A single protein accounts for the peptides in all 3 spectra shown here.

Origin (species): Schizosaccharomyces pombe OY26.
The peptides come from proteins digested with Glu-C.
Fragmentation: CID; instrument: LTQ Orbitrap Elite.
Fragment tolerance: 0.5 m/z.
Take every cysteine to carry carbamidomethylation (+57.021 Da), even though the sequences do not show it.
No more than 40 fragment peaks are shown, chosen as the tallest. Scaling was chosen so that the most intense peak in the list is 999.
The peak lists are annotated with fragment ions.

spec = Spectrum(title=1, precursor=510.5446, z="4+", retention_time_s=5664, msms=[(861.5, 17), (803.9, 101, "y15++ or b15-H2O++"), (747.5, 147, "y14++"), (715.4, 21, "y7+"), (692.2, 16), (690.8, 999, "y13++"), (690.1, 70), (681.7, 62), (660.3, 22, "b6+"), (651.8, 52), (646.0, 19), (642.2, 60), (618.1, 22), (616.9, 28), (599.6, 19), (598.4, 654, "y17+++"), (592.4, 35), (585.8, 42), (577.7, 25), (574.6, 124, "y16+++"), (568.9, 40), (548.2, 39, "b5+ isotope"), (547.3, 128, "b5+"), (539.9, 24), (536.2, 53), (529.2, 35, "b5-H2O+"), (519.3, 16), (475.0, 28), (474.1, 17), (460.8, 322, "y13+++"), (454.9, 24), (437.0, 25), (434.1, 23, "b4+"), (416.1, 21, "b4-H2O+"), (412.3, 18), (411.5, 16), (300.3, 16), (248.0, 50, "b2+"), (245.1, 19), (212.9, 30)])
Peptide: SCADILPLVKKVTKAIGPE (prob. 99%)

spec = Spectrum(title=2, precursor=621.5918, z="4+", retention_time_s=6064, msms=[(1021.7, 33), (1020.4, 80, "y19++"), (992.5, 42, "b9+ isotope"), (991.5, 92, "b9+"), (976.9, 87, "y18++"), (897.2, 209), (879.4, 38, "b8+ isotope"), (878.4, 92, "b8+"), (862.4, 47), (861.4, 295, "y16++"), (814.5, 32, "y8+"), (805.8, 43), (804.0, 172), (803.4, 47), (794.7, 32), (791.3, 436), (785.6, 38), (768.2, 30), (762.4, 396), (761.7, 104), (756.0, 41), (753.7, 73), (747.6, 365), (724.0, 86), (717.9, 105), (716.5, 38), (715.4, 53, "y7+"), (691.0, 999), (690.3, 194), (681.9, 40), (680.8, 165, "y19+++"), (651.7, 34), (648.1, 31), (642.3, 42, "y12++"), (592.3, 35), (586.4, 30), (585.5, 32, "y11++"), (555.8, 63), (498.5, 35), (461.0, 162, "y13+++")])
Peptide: LSDESCADILPLVKKVTKAIGPE (prob. 99%)

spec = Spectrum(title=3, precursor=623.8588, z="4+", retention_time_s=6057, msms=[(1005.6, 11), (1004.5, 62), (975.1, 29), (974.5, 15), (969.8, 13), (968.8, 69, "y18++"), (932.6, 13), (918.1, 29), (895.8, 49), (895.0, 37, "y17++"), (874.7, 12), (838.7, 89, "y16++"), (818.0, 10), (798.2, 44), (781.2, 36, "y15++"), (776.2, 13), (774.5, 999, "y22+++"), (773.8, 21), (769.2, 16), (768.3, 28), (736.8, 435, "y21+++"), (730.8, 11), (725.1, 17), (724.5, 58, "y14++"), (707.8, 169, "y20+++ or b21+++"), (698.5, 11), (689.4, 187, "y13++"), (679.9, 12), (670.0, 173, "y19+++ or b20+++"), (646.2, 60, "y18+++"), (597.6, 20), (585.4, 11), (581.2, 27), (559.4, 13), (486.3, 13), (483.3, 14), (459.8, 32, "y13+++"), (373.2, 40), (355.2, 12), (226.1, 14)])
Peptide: TALSLAFLDIAPTSKGHALVIPKE (prob. 99%)

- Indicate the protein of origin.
  Adenosine 5'-monophosphoramidase hnt1 (hnt1, O94586).

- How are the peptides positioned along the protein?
  TALSLAFLDIAPTSKGHALVIPKE (21-44), LSDESCADILPLVKKVTKAIGPE (52-74), SCADILPLVKKVTKAIGPE (56-74).

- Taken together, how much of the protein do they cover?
  They cover 35% of the protein, 47 of its 133 residues.